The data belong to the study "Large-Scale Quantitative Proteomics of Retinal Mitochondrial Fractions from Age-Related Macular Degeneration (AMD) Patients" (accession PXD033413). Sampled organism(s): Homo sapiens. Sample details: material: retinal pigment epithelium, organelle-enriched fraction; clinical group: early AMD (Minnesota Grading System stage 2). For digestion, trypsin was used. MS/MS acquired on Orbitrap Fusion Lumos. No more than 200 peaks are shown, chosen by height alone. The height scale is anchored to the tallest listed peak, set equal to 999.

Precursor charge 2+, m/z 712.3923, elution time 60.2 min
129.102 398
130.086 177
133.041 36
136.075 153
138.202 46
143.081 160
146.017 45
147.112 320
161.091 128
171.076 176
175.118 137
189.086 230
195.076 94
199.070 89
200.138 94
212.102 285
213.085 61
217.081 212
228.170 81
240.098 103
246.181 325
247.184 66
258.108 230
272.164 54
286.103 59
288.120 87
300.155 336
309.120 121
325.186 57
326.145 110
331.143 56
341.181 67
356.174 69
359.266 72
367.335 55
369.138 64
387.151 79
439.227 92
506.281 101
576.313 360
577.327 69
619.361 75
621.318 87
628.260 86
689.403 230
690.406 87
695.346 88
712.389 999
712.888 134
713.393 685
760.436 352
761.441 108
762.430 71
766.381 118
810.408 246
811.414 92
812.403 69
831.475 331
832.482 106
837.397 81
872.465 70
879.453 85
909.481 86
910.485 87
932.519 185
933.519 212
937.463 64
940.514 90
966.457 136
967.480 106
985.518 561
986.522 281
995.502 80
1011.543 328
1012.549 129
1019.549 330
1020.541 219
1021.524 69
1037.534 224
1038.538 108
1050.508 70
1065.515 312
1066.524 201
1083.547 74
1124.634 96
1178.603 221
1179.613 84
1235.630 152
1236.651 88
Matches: {"ADLLADHTEVIVK": "99%"}
Chemical formula: C63H106N16O21; Monoisotopic mass: 1422.7718 Da; Error: -1.3 ppm; Protein's organism: Homo sapiens; Residues the ladder does not order: A1-D2, D6-T8
Identified fragments: 147.112 -> y1, 246.181 -> y2, 359.266 -> y3, 940.514 -> y8, 1011.543 -> y9, 506.281 -> y9++, 1124.634 -> y10, 619.361 -> y11++, 300.155 -> b3, 837.397 -> b8, 966.457 -> b9, 1065.515 -> b10, 1178.603 -> b11, 129.102 -> y1-H2O, 130.086 -> y1-NH3, 228.170 -> y2-H2O, 272.164 -> a3, 712.389 -> p++, 247.184 -> y2 M+1, 712.888 -> p++ M+1, 1012.549 -> y9 M+1, 1066.524 -> b10 M+1, 1179.613 -> b11 M+1
Probably mixed in: STSESTAALGC(cam)LVK, charge 2, m/z 712.36; its peaks: 189.086 -> b2, 576.313 -> y5, 689.403 -> y6, 760.436 -> y7, 831.475 -> y8, 932.519 -> y9, 1019.549 -> y10, 1235.630 -> y12